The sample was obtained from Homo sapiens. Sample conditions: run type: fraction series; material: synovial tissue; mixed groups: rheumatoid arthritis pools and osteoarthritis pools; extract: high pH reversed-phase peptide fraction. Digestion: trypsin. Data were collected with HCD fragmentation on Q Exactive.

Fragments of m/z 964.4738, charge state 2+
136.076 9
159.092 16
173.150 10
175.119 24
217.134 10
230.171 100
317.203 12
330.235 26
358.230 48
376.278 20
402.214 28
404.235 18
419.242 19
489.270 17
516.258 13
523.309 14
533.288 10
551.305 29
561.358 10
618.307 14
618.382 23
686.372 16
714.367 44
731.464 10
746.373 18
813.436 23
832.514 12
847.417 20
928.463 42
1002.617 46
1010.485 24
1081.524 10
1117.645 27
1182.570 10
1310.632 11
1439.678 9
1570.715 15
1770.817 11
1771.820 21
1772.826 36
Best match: (+229.16)-QMEQTYWQANPFR, near certain
Modified residues: a TMT 6/10/11-plex tag on the N-terminus
Monoisotopic mass: 1926.9250 Da
Intensity explained: 49%
Bond coverage: 9 of 12
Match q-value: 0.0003
Protein: Cartilage oligomeric matrix protein (COMP, P49747)
Position in protein: 616-628
Protein's organism: Homo sapiens
Order taken from the database: W7-A9, P11-F12
Peak assignments: 136.076: imm(Y); 159.092: imm(W); 175.119: y1; 230.171: cleaved tag; 330.235: a1; 358.230: b1; 402.214: y3-NH3; 419.242: y3; 489.270: b2; 516.258: y4-NH3; 533.288: y4; 746.373: b4; 847.417: b5; 1010.485: b6; 1081.524: y8; 1182.570: y9; 1310.632: y10; 1439.678: y11; 1570.715: y12